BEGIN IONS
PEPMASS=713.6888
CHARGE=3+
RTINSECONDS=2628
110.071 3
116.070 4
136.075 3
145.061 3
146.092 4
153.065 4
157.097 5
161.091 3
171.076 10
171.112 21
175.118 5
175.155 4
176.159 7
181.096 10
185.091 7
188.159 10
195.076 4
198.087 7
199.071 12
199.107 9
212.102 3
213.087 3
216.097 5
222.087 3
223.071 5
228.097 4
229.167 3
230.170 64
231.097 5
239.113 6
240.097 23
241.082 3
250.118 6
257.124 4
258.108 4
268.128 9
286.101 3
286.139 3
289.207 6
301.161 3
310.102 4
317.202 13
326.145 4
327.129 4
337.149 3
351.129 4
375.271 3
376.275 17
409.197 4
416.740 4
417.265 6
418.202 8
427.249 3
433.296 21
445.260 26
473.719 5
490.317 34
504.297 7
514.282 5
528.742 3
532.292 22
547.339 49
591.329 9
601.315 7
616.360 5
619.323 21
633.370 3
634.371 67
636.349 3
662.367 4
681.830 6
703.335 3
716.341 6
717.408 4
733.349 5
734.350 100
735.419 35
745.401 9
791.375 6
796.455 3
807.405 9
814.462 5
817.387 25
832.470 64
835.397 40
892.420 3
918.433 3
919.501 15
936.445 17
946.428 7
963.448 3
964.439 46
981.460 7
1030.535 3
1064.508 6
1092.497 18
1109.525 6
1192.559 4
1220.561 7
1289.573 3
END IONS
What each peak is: 145.061 = int. SG; 157.097 = int. SP-CO; 171.112 = int. PT-CO; 181.096 = int. PT-H2O; 185.091 = int. SP; 198.087 = int. QS-H2O; 199.107 = int. PT; 213.087 = int. TE-H2O; 216.097 = int. QS; 230.170 = intact tag; 231.097 = int. TE; 240.097 = int. EQ-H2O; 257.124 = int. QQ; 258.108 = int. EQ; 268.128 = int. SPT-H2O; 286.139 = int. SPT; 289.207 = a1+; 317.202 = b1+; 376.275 = y1+; 416.740 = y7++; 417.265 = a2+; 427.249 = b2-H2O+; 433.296 = y2+; 445.260 = b2+; 490.317 = y3+; 504.297 = a3+; 514.282 = b3-H2O+; 532.292 = b3+; 547.339 = y4+; 591.329 = a4+; 601.315 = b4-H2O+; 616.360 = y5-H2O+; 619.323 = b4+; 634.371 = y5+; 716.341 = b5-H2O+; 717.408 = y6-H2O+; 734.350 = b5+; 735.419 = y6+; 807.405 = a6+; 814.462 = y7-H2O+; 817.387 = b6-H2O+; 832.470 = y7+; 835.397 = b6+; 919.501 = y8+; 936.445 = a7+; 946.428 = b7-H2O+; 964.439 = b7+; 1030.535 = y9-NH3+; 1064.508 = a8+; 1092.497 = b8+; 1192.559 = a9+; 1220.561 = b9+; 1289.573 = b10-H2O+
Proposed sequence: [TMT6plex]-SQSSDTEQQSPTSGGGK[TMT6plex]
How sure: 99%
Chemical formula: C80[13C]8H145N23[15N]2O36; Monoisotopic mass: 2138.0493 Da; Error: -2.2 ppm; Intensity explained: 81%; Backbone bonds with an ion: 16 of 16; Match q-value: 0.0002; Source protein: Eukaryotic translation initiation factor 4B (EIF4B, P23588); Organism: Homo sapiens; Neutral mass: 2138.045 Da

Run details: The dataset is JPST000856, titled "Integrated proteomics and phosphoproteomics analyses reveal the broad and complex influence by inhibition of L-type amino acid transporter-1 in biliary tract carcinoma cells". Biological source: Homo sapiens. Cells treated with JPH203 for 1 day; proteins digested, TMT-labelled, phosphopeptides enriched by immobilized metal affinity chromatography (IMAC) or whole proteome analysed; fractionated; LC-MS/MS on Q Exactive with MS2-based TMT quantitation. Recorded for this sample: strain: KKU-213; material: biliary tract cancer cells; extract: whole proteome. Digestion was done with trypsin. Instrument: Q Exactive.